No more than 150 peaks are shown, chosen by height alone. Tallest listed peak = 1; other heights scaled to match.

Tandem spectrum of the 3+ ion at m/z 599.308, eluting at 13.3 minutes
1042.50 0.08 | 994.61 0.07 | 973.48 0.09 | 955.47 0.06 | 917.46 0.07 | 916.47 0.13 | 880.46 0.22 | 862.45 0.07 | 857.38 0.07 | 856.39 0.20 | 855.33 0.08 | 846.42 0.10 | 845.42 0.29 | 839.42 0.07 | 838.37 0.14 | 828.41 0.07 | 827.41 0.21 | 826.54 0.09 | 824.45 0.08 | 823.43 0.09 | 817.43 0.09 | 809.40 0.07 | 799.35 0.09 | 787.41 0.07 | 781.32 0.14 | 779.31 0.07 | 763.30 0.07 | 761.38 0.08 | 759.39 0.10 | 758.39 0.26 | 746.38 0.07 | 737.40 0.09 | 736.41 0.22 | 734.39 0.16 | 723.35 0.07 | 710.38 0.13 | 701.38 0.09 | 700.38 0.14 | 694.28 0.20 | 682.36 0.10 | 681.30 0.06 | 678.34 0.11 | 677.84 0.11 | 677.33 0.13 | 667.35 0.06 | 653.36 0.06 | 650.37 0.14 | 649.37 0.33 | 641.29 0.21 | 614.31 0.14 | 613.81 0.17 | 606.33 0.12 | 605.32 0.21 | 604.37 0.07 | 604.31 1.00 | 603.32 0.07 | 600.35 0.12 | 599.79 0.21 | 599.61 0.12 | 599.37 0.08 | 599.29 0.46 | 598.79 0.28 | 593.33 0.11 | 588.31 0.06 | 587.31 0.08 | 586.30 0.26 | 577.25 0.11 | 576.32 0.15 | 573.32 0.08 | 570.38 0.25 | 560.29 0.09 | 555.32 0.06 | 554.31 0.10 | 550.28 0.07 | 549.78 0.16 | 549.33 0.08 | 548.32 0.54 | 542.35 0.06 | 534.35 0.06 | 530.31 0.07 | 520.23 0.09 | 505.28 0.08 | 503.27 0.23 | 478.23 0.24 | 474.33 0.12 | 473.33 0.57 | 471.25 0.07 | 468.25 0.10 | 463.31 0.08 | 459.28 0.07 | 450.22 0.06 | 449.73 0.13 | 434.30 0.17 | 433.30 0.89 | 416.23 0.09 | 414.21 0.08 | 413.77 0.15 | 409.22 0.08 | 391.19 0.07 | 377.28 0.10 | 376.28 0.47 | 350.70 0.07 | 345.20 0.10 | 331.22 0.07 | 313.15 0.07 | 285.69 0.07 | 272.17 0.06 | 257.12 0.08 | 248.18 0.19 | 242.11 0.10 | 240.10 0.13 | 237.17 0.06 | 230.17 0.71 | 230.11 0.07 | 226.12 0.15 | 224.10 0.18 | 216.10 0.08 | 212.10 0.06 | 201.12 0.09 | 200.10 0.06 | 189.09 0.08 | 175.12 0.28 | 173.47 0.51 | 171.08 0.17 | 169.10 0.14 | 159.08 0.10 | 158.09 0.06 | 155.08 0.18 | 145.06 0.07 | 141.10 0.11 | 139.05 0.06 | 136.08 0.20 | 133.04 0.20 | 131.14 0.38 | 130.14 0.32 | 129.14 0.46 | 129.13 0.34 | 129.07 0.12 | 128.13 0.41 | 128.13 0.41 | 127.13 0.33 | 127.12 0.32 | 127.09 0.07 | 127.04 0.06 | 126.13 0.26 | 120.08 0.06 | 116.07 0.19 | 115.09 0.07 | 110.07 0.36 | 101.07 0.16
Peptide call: [TMT6plex]-DASTPGSAGSSTDGK[TMT6plex]
Estimated probability: 0.99
Explained intensity: 49%
Protein match: Uncharacterized protein (CTHT_0020530, G0S3C6)
Position in protein: 841-855
Taxon: Chaetomium thermophilum
Stretches of unproven order: P5-G6
Matched peaks: b4 = 604.31; y2 = 433.30; cleaved tag = 230.17; y3 = 548.32; y1 = 376.28; reporter ion = 129.14; reporter ion = 128.13; reporter ion = 128.13; reporter ion = 131.14; reporter ion = 129.13; y4 = 649.37; reporter ion = 127.13; reporter ion = 127.12; reporter ion = 130.14; b7 = 845.42; b6 = 758.39; b4-H2O = 586.30; reporter ion = 126.13; b3 = 503.27; y7 = 880.46; y5 = 736.41; b4 isotope = 605.32; b7-H2O = 827.41; PGS-H2O internal = 224.10; y2 isotope = 434.30; a4 = 576.32; y4 isotope = 650.37; b8 = 916.47; b4 2nd isotope = 606.33; b7 isotope = 846.42; PGS internal = 242.11; y1 isotope = 377.28; b1 = 345.20; b6 isotope = 759.39; b9 = 973.48; y5 isotope = 737.40; y6 = 823.43; a7 = 817.43; b2 = 416.23; y3 isotope = 549.33; GSA internal = 216.10; b4-H2O isotope = 587.31; b10-H2O = 1042.50; PGSA internal = 313.15; y7-H2O = 862.45; b8 isotope = 917.46; y3-H2O = 530.31; b7-H2O isotope = 828.41; b9-H2O = 955.47; b4-H2O 2nd isotope = 588.31

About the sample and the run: Sample source (organism): Thermochaetoides thermophila. The digesting enzyme was trypsin. These are HCD spectra acquired on Q Exactive Plus.